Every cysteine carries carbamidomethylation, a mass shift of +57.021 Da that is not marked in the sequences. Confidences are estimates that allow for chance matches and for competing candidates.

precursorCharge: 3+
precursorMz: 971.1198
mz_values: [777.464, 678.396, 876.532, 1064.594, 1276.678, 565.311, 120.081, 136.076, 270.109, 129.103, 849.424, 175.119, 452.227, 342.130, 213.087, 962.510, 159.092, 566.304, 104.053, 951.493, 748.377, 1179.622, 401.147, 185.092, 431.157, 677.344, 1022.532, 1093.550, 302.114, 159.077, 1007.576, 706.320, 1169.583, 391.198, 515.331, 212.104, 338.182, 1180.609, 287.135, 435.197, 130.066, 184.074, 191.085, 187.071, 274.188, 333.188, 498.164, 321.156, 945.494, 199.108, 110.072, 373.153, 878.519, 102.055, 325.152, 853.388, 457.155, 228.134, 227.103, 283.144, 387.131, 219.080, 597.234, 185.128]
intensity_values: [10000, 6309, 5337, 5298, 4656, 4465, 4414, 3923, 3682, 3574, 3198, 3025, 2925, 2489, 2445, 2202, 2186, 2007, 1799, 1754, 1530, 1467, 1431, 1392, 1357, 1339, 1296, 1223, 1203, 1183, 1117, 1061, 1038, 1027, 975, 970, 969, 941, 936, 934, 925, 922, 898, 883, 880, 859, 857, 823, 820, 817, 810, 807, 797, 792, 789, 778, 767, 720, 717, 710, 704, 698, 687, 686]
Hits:
#1 FKDWEFYTGESMNPDGMVVLLNYR (confidence 0.98)
Modified residues: none; Chemical formula: C133H191N31O39S2; Calculated monoisotopic mass: 2910.3357 Da; Precursor error: +0.6 ppm; Intensity explained: 68%; Bond coverage: 14 of 23; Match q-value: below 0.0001; Protein: Translationally-controlled tumor protein homolog (NCU06464, Q7RYV5); Residues: 127-150
Ion assignments: 102.055 is imm E, 104.053 is imm M, 120.081 is imm F, 136.076 is imm Y, 159.077 is internal TG, 159.092 is imm W, 175.119 is y1, 185.092 is internal PD-CO, 187.071 is internal GE, 191.085 is internal SM-CO, 212.104 is internal NP, 213.087 is internal PD, 219.080 is internal SM, 228.134 is internal LN, 270.109 is internal PDG, 302.114 is internal DW, 321.156 is y2-NH3, 338.182 is y2, 391.198 is b3, 401.147 is internal PDGM, 431.157 is internal DWE, 435.197 is y3-NH3, 452.227 is y3, 565.311 is y4, 678.396 is y5, 706.320 is b5, 777.464 is y6, 853.388 is b6, 876.532 is y7, 1007.576 is y8, 1064.594 is y9, 1179.622 is y10, 1276.678 is y11

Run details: The sample originates from Neurospora crassa. The digestion used trypsin. The mass spectrometer used for acquisition was Q Exactive.